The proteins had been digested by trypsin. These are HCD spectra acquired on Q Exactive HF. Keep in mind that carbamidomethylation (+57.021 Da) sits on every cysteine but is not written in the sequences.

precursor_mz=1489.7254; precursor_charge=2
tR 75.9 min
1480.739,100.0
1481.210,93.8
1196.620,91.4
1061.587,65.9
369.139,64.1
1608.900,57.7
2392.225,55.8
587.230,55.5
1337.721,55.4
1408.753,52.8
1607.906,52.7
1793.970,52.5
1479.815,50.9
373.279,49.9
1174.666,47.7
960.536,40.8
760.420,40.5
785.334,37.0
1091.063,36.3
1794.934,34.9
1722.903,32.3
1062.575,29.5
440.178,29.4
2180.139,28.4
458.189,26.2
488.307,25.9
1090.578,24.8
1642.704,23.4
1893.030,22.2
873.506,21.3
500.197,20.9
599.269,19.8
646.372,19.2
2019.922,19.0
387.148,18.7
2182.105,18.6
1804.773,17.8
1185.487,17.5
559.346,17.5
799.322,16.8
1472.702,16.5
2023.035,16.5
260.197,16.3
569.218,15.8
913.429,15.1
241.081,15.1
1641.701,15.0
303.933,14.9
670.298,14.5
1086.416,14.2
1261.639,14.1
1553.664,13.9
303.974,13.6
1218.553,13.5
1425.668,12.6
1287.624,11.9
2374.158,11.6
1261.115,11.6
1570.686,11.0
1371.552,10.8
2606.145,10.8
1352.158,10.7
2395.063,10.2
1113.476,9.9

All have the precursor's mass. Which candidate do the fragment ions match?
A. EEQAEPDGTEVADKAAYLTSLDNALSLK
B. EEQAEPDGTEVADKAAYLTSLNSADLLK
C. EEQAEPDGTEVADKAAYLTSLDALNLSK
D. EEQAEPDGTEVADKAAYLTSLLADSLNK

Answer: B

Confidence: 99%
Annotated peaks:
241.08 → b2-H2O
260.20 → y2
369.14 → b3-H2O
373.28 → y3
387.15 → b3
440.18 → b4-H2O
458.19 → b4
488.31 → y4
500.20 → internal PDGTE
559.35 → y5
569.22 → b5-H2O
587.23 → b5
599.27 → internal PDGTEV
646.37 → y6
760.42 → y7
799.32 → b7
873.51 → y8
960.54 → y9
1061.59 → y10
1086.42 → b10
1090.58 → y21++
1174.67 → y11
1185.49 → b11
1196.62 → y23++
1261.12 → y24++
1337.72 → y12
1352.16 → y26-NH3++
1371.55 → b13
1408.75 → y13
1479.82 → y14
1480.74 → p-H2O++
1481.21 → p-NH3++
1553.66 → b15-NH3
1570.69 → b15
1607.91 → y15
1608.90 → y15 13C
1641.70 → b16
1642.70 → b16 13C
1722.90 → y16
1793.97 → y17
1804.77 → b17
1893.03 → y18
2180.14 → y21
2392.23 → y23
2606.15 → b25